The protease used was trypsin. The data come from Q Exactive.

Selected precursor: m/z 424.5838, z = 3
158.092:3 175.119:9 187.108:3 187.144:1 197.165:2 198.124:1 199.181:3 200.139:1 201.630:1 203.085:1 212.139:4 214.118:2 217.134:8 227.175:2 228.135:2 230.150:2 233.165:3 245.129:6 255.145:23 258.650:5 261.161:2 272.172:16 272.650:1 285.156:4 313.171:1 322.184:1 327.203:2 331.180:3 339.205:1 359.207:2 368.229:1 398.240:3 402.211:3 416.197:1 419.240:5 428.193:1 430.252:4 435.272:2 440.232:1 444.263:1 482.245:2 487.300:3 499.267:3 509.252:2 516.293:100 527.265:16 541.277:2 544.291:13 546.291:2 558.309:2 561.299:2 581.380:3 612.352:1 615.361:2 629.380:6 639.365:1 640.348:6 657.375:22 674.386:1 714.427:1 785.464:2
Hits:
1. KMAVNLVPFPR: 99%
Modified residues: none
Molecular formula: C59H98N16O13S
Monoisotopic mass: 1270.7220 Da
Precursor error: +5.9 ppm
Matched intensity: 83%
Precursor neutral mass: 1270.730 Da
Assigned peaks:
158.092 3 y1-NH3
175.119 9 y1
187.108 3 unknown
187.144 1 unknown
197.165 2 unknown
198.124 1 unknown
199.181 3 unknown
200.139 1 int NL-CO
201.630 1 unknown
203.085 1 int MA
212.139 4 unknown
214.118 2 int VN
217.134 8 int PF-CO
227.175 2 unknown
228.135 2 int NL
230.150 2 unknown
233.165 3 unknown
245.129 6 int PF
255.145 23 y2-NH3
258.650 5 y4^2+
261.161 2 unknown
272.172 16 y2
272.650 1 b5^2+
285.156 4 int AVN
313.171 1 b3-H2O
322.184 1 unknown
327.203 2 int VNL
331.180 3 b3
339.205 1 unknown
359.207 2 unknown
368.229 1 unknown
398.240 3 int AVNL
402.211 3 y3-NH3
416.197 1 int MAVN
419.240 5 y3
428.193 1 unknown
430.252 4 b4
435.272 2 unknown
440.232 1 unknown
444.263 1 unknown
482.245 2 unknown
487.300 3 unknown
499.267 3 y4-NH3
509.252 2 unknown
516.293 100 y4
527.265 16 b5-NH3
541.277 2 unknown
544.291 13 b5
546.291 2 unknown
558.309 2 unknown
561.299 2 unknown
581.380 3 unknown
612.352 1 unknown
615.361 2 y5
629.380 6 a6
639.365 1 b6-H2O
640.348 6 b6-NH3
657.375 22 b6
674.386 1 unknown
714.427 1 unknown
785.464 2 unknown